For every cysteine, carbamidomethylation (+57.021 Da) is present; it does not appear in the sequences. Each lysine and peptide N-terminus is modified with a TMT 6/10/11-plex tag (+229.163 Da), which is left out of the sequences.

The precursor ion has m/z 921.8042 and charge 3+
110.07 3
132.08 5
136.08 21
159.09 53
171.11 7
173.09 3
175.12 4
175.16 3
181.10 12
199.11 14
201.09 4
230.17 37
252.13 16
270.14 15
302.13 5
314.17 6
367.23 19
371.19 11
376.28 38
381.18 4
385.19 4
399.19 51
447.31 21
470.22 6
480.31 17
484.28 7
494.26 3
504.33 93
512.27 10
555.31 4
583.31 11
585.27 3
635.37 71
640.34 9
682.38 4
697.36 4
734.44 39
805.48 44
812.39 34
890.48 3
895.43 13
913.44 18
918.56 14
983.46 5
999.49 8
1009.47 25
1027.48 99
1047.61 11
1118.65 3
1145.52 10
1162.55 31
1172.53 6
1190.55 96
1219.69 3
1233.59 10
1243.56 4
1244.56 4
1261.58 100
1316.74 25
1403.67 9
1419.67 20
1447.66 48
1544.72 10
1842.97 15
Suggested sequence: HLCGDTNYAWPTAEIAVMGAK
Probability: 99%
Matched intensity: 93%
Bonds covered: 20 of 20
Observed mass: 2762.391 Da
Residues the ladder does not order: none
Peak assignments: Imm-H (110.07); Imm-Y (136.08); Imm-W (159.09); int. AV (171.11); int. TA (173.09); int. PT-H2O (181.10); int. PT (199.11); int. AE (201.09); intact tag (230.17); int. PTA-H2O (252.13); int. PTA (270.14); int. TAE (302.13); int. AEI (314.17); b1 (367.23); y1 (376.28); int. WPT (385.19); int. PTAE (399.19); y2 (447.31); b2 (480.31); y3 (504.33); int. PTAEI (512.27); int. PTAEIA (583.31); y4 (635.37); b3 (640.34); b4 (697.36); y5 (734.44); y6 (805.48); b5 (812.39); b6-H2O (895.43); b6 (913.44); y7 (918.56); a7 (999.49); b7-H2O (1009.47); b7 (1027.48); y8 (1047.61); y9 (1118.65); a8 (1162.55); b8-H2O (1172.53); b8 (1190.55); y10 (1219.69); a9 (1233.59); b9-H2O (1243.56); b9-NH3 (1244.56); b9 (1261.58); y11 (1316.74); a10 (1419.67); b10 (1447.66); b11 (1544.72)

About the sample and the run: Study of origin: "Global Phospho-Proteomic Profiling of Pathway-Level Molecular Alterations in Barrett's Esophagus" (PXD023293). Sample species: Homo sapiens. Sample conditions: material: esophageal biopsy; multiplexed: Barrett's esophagus, paired adjacent normal and non-Barrett's control biopsies. The protease here was trypsin. These spectra were measured on Q Exactive HF-X. Peaks come from MaxQuant's processed lists, in which most multiply charged fragments are given as 1+.